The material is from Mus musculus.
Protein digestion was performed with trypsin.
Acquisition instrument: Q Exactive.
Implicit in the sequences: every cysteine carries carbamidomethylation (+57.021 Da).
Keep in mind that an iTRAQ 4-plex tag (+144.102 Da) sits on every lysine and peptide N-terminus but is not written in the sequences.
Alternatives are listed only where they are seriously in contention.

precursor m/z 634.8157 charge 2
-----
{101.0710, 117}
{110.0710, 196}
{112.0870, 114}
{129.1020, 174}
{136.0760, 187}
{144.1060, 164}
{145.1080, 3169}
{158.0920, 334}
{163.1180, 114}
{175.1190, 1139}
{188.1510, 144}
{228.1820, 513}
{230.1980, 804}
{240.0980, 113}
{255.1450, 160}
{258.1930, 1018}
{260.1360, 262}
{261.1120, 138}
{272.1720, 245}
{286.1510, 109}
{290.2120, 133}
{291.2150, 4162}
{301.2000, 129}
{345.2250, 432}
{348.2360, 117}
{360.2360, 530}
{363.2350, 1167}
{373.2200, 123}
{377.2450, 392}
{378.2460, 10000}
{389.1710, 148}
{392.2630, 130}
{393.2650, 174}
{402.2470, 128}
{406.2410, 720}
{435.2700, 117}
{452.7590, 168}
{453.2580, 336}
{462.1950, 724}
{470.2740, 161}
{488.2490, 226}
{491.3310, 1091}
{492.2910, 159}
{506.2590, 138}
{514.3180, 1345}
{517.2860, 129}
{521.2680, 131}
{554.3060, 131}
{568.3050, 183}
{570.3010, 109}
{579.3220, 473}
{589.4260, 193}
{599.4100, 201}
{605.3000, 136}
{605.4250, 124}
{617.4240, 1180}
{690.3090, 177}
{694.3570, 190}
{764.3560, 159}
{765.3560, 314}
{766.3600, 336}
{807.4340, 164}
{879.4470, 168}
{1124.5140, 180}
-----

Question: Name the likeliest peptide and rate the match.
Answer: DSDIDSGGSK (0.99)

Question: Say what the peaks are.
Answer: y2 (378.2460), y1 (291.2150), cleaved tag (145.1080), b3 (462.1950), y2-H2O (360.2360), y5 (579.3220), b1 (260.1360), y6 (694.3570), b5 (690.3090), y7 (807.4340), y4 (492.2910), y3 (435.2700)

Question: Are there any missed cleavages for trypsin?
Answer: Zero missed sites.

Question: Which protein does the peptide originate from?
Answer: Cylicin-1 (Cylc1, A0A1B0GR13), residues 303 to 312.

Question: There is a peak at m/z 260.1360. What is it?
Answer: mz=260.1360; ion=b1; description=the first residue (D), charge 1+